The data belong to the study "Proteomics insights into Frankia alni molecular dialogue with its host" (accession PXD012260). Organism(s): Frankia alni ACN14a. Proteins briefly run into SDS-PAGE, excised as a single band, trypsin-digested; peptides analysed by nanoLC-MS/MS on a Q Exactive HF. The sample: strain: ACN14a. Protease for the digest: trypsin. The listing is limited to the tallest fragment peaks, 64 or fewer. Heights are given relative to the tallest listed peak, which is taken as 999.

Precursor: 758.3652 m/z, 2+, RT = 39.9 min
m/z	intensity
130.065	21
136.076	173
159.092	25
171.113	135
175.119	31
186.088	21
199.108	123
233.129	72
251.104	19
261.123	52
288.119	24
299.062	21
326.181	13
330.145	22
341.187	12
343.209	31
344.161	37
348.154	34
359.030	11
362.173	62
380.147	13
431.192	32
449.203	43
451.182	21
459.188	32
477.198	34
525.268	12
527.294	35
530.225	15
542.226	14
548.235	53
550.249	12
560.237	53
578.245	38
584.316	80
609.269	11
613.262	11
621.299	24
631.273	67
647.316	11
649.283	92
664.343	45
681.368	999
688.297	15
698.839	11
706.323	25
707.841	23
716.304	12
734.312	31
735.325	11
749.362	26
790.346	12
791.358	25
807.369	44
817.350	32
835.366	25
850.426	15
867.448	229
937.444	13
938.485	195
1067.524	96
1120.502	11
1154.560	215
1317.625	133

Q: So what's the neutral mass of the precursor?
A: 1514.716 Da, found by subtracting 1.00728 from the m/z and multiplying the difference by 2.

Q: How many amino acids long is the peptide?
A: Its length is 14 residues.

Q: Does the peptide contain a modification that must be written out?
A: No modifications to list.

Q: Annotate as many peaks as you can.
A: 681.368 is y7, 867.448 is y8, 1154.560 is y11, 938.485 is y9, 136.076 is imm(Y), 171.113 is a2, 1317.625 is y12, 199.108 is b2, 1067.524 is y10, 649.283 is b6, 584.316 is y6, 233.129 is PY-CO internal, 631.273 is b6-H2O, 362.173 is b3, 560.237 is b5-H2O, 548.235 is PYSEA internal, 261.123 is PY internal, 664.343 is y7-NH3, 807.369 is a7, 449.203 is b4, 578.245 is b5, 344.161 is b3-H2O, 527.294 is y5, 348.154 is PYS internal, 477.198 is PYSE internal, 431.192 is b4-H2O, 817.350 is b7-H2O, 734.312 is PYSEAW internal, 343.209 is y3, 175.119 is y1, 749.362 is precursor-H2O++, 835.366 is b7, 159.092 is imm(W), 288.119 is SEA internal, 707.841 is y13++, 330.145 is PYS-H2O internal, 451.182 is YSEA internal, 251.104 is YS internal, 850.426 is y8-NH3, 380.147 is YSE internal, 326.181 is y3-NH3, 550.249 is a5, 341.187 is y7++, 525.268 is y10-H2O++, 698.839 is y13-H2O++

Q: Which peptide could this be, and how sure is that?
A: TPYSEAWPGPSPAR
Confidence in the match: firm, 99%

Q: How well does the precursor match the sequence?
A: Computed m/z 758.3650, giving +0.3 ppm error.

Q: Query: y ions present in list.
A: y1, y3, y5, y6, y7, y8, y9, y10, y11, y12 and y13.

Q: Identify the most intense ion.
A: The peak at m/z 681.368 is assigned to y7, which represents the last 7 residues (PGPSPAR), charge 1+.